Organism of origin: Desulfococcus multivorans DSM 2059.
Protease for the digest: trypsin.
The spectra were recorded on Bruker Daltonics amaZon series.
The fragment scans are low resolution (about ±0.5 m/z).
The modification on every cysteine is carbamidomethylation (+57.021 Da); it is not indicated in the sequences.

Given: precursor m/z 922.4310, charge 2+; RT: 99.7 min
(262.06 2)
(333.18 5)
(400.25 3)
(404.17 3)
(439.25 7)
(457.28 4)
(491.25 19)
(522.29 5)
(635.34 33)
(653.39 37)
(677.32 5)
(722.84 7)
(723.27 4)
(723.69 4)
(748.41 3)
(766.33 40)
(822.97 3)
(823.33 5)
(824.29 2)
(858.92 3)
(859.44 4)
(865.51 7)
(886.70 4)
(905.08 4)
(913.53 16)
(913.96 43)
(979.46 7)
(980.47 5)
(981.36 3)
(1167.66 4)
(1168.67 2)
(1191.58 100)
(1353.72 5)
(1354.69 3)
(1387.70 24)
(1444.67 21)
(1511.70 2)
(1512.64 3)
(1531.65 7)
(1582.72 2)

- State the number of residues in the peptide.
  19 residues.

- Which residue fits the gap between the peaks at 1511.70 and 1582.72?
  gap=71.02; residue=alanine (A); residue mass=71.04

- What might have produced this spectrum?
  AGALSGPVPDCAAWSAADK (prob. 0.99)

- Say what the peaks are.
  262.06 -> y2, 333.18 -> y3, 404.17 -> y4, 491.25 -> y5, 677.32 -> y6, 748.41 -> y7, 979.46 -> y9, 1191.58 -> y11, 1387.70 -> y13, 1444.67 -> y14, 722.84 -> y14++, 1531.65 -> y15, 766.33 -> y15++, 822.97 -> y16++, 400.25 -> b5, 457.28 -> b6, 653.39 -> b8, 865.51 -> b10, 1167.66 -> b13, 1353.72 -> b14, 1511.70 -> b16, 1582.72 -> b17, 439.25 -> b6-H2O, 635.34 -> b8-H2O, 913.53 -> p-H2O++, 980.47 -> y9 13C, 1168.67 -> b13 13C, 1354.69 -> b14 13C

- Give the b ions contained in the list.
  b5, b6, b8, b10, b13, b14, b16 and b17.

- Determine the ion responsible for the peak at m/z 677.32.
  Ion: y6. m/z: 677.32. Corresponds to the last 6 residues (WSAADK), charge 1+.

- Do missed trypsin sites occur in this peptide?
  Zero missed sites.